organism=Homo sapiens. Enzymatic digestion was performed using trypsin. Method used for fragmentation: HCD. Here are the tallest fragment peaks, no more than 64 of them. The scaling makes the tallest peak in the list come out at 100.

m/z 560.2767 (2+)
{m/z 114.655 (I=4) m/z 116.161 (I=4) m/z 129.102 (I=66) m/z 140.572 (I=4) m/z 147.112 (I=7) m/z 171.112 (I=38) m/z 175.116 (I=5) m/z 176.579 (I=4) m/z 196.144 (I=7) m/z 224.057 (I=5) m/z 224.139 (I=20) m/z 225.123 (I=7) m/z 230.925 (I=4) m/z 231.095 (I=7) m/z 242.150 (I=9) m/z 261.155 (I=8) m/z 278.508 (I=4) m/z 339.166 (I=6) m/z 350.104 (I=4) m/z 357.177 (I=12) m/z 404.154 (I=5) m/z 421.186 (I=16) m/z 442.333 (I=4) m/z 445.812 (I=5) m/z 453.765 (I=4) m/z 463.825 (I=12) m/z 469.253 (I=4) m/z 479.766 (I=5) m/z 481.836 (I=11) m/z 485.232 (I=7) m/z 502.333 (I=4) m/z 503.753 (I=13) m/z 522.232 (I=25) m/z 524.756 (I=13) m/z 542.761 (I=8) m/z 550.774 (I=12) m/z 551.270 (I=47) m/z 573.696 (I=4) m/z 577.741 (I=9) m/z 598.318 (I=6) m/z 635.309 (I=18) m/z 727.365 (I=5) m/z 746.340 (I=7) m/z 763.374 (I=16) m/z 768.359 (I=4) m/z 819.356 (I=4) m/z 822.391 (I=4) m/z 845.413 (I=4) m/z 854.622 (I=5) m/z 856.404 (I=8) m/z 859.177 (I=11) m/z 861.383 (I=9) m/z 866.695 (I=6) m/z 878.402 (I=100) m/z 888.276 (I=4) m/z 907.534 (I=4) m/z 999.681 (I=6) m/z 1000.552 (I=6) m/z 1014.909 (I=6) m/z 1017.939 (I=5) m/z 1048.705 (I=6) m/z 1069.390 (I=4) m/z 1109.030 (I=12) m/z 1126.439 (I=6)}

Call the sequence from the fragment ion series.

The precursor ion at m/z 560.2767 carries charge 2+, so its neutral mass is 1118.539 Da.

y series, reading in from the C-terminus, initial value water plus a proton (19.018):
y1 147.112: +128.094 = K
y2 261.155: +114.043 = N
y3 421.186: +160.031 = C(+57.02)
y4 522.232: +101.046 = T
y5 635.309: +113.077 = L/I
y6 763.374: +128.065 = Q
y7 878.402: +115.028 = D
Delta (MH+ - last y): 241.14 = a gap, perhaps L/I + Q

Beginning at a proton (1.007), read the b ions from the N-terminus:
b2 242.150: +241.143 = a gap, perhaps L/I + Q
b3 357.177: +115.027 = D
b4 485.232: +128.055 = Q
b5 598.318: +113.086 = L/I

So far the sequence reads (241.143 Da)DQLTC[+57.0215]NK, with masses in place of the unread parts. L is written for L/I.

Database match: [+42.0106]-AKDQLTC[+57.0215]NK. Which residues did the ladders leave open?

241.143 Da is [+42.0106]-AK, whose residues add up to 241.143.
The peptide's calculated mass is 1118.539 Da.

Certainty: 0.99
Identified fragments: {"129.102": "y(1)-H2O", "147.112": "y(1)", "224.139": "b(2)-H2O", "225.123": "b(2)-NH3", "242.150": "b(2)", "261.155": "y(2)", "339.166": "b(3)-H2O", "357.177": "b(3)", "404.154": "y(3)-NH3", "421.186": "y(3)", "485.232": "b(4)", "503.753": "y(8)++", "522.232": "y(4)", "551.270": "precursor-H2O++", "598.318": "b(5)", "635.309": "y(5)", "763.374": "y(6)", "861.383": "y(7)-NH3", "878.402": "y(7)"}